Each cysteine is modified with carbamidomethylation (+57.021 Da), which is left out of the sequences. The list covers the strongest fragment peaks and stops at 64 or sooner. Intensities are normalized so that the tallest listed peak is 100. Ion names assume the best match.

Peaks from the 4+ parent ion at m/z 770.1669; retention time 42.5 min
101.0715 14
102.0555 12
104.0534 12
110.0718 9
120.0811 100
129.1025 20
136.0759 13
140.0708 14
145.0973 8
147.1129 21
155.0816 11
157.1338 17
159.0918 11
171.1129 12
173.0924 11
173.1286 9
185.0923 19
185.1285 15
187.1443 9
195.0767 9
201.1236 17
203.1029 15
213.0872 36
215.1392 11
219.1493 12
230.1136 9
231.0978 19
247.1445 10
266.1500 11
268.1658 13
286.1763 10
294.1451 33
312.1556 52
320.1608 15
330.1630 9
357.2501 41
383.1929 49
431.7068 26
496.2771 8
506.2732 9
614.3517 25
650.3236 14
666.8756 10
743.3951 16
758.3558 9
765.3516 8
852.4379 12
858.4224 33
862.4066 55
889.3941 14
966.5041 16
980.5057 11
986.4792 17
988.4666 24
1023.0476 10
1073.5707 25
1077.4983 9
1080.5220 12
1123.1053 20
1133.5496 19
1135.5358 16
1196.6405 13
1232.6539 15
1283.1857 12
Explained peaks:
  101.0715 Q immonium
  102.0555 a1
  110.0718 H immonium
  120.0811 F immonium
  129.1025 y1-18
  145.0973 TA-28 internal
  147.1129 y1
  155.0816 TA-18 internal
  157.1338 AL-28 internal
  171.1129 VA internal
  173.0924 TA internal
  173.1286 TV-28 internal
  185.1285 AL internal
  187.1443 LT-28 internal
  201.1236 TV internal
  203.1029 a2
  213.0872 b2-18
  215.1392 LT internal
  219.1493 FV-28 internal
  231.0978 b2
  247.1445 FV internal
  268.1658 ALT-18 internal
  286.1763 ALT internal
  312.1556 b3-18
  320.1608 TAF internal
  330.1630 b3
  357.2501 y3
  383.1929 b4-18
  496.2771 b5-18
  614.3517 y6
  743.3951 y7
  858.4224 y8
  966.5041 y18^2
  986.4792 y9
  1023.0476 y19^2
  1073.5707 y20^2
  1123.1053 y21^2
  1133.5496 y10
  1196.6405 y22^2
  1232.6539 b23^2
Matches:
* ETVALTAFVTIALHHGLAVFQDEGAEPLK | confident, 99%
Modifications: none; Calculated mass: 3076.6233 Da; Mass error: +4.9 ppm; Cleavages seen: 14 of 28; Precursor neutral mass: 3076.638 Da

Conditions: Species sampled: Homo sapiens. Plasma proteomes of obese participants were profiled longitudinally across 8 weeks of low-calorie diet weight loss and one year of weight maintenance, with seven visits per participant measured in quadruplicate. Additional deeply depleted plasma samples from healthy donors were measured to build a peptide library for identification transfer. Sample details: material: blood plasma. Fragmentation was carried out by HCD.